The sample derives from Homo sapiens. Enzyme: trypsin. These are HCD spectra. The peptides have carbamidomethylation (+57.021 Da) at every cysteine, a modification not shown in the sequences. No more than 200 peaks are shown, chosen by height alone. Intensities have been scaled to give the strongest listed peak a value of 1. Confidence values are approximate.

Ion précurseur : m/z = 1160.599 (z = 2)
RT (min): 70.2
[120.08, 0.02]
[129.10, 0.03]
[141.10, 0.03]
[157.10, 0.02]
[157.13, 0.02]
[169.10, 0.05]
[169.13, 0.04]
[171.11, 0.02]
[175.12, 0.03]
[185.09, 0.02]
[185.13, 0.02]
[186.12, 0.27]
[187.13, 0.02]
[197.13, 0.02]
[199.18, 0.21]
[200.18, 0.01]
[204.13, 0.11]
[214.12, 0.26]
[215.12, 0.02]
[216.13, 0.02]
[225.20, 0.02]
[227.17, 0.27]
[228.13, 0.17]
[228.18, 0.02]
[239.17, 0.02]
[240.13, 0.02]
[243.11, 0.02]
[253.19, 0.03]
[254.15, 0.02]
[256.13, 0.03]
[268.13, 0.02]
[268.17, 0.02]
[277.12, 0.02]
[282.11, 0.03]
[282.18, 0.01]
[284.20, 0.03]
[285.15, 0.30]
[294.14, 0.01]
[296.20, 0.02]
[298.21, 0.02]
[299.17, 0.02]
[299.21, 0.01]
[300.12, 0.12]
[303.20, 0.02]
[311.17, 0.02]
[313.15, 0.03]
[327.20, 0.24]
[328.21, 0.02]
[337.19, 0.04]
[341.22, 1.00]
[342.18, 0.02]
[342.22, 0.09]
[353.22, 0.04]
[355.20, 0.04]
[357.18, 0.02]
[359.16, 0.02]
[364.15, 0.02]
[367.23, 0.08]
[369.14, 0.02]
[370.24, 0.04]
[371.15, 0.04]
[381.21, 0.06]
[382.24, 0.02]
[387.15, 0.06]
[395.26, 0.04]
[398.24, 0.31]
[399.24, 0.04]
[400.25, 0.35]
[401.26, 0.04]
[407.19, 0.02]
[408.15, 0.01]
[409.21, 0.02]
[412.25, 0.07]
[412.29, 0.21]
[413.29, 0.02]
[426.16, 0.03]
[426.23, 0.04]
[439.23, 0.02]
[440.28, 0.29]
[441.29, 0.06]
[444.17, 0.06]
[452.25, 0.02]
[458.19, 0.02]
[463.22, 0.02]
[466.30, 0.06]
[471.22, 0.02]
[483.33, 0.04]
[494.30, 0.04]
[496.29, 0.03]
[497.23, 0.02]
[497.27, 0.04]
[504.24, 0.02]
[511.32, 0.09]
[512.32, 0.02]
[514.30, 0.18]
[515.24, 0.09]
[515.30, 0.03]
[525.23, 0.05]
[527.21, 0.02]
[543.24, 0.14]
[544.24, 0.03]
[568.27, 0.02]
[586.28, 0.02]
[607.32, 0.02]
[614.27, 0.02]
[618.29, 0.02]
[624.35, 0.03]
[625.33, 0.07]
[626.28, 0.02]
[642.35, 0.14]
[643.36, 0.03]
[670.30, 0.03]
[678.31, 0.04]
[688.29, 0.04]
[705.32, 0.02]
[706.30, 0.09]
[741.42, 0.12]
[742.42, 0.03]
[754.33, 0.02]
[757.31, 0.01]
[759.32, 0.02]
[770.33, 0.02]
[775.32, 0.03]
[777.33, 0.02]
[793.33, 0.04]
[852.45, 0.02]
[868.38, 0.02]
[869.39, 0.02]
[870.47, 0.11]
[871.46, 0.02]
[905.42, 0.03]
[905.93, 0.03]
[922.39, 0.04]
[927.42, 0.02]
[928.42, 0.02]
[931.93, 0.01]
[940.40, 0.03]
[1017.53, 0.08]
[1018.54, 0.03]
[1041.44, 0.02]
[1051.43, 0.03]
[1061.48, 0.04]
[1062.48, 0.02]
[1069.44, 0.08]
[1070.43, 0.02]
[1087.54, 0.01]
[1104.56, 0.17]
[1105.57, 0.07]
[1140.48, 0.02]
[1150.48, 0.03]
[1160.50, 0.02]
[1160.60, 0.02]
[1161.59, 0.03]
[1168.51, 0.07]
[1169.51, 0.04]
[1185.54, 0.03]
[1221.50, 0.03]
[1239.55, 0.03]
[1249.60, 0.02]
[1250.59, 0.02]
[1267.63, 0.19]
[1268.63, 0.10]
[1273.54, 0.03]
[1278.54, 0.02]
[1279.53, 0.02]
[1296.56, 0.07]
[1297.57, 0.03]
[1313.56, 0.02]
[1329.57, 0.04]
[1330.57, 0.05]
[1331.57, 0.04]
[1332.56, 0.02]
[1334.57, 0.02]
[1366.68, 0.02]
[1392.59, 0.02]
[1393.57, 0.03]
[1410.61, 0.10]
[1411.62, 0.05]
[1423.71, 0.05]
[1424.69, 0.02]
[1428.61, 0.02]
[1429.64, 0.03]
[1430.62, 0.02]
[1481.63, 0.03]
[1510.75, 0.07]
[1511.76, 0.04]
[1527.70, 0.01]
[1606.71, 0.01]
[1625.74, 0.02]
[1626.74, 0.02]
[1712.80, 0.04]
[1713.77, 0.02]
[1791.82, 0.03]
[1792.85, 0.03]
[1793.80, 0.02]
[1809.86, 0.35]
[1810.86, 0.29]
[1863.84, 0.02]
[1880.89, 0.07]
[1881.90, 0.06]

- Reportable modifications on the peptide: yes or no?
  The answer is no.

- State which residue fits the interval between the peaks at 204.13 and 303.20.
  The spacing comes out at 99.07. That corresponds to valine (V), residue mass 99.07.

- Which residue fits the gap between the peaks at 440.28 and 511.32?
  The interval measures 71.04 and matches alanine (A), residue mass 71.04.

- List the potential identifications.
  IINVAPSDSGVYSFEVQNPVGK 99%

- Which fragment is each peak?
  imm F (120.08), y1-H2O (129.10), internal AP-CO (141.10), internal GV (157.10), internal AP (169.10), internal PV-CO (169.13), internal VA (171.11), internal PS (185.09), y2-H2O (186.12), y2-H2O isotope (187.13), internal PV (197.13), a2 (199.18), a2 isotope (200.18), y2 (204.13), internal NV (214.12), internal NV isotope (215.12), b2 (227.17), internal IN (228.13), b2 isotope (228.18), internal QN (243.11), internal PVG (254.15), internal APS (256.13), internal VAP (268.17), internal FE (277.12), internal PSD-H2O (282.11), internal NVA (285.15), internal PSD (300.12), y3 (303.20), internal NPV (311.17), internal INV (327.20), internal INV isotope (328.21), b3 (341.22), internal VQN (342.18), b3 isotope (342.22), internal VAPS (355.20), internal EVQ (357.18), internal DSGV (359.16), internal SFE (364.15), internal APSD (371.15), y4-H2O (382.24), internal PSDS (387.15), internal INVA (398.24), internal INVA isotope (399.24), y4 (400.25), y4 isotope (401.26), internal SGVY (407.19), a4 (412.29), a4 isotope (413.29), internal VQNP (439.23), b4 (440.28), b4 isotope (441.29), internal PSDSG (444.17), internal SFEV (463.22), internal EVQN (471.22), a5 (483.33), b5-NH3 (494.30), y5-NH3 (497.27), internal FEVQ (504.24), b5 (511.32), b5 isotope (512.32), y5 (514.30), y5 isotope (515.30), internal YSFE (527.21), internal PSDSGV (543.24), internal PSDSGV isotope (544.24), y6-NH3 (625.33), y6 (642.35), y6 isotope (643.36), y7 (741.42), y7 isotope (742.42), y8-H2O (852.45), y8 (870.47), y9 (1017.53), y9 isotope (1018.54), y10-NH3 (1087.54), y10 (1104.56), y10 isotope (1105.57), prec++ (1160.60), y11-NH3 (1250.59), y11 (1267.63), y11 isotope (1268.63), y13 (1423.71), y14 (1510.75), y14 isotope (1511.76), y16 (1712.80), y17-NH3 (1792.85), y17 (1809.86), y17 isotope (1810.86), y18 (1880.89), y18 isotope (1881.90)

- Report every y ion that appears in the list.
  y2, y3, y4, y5, y6, y7, y8, y9, y10, y11, y13, y14, y16, y17 and y18.

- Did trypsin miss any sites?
  There are none.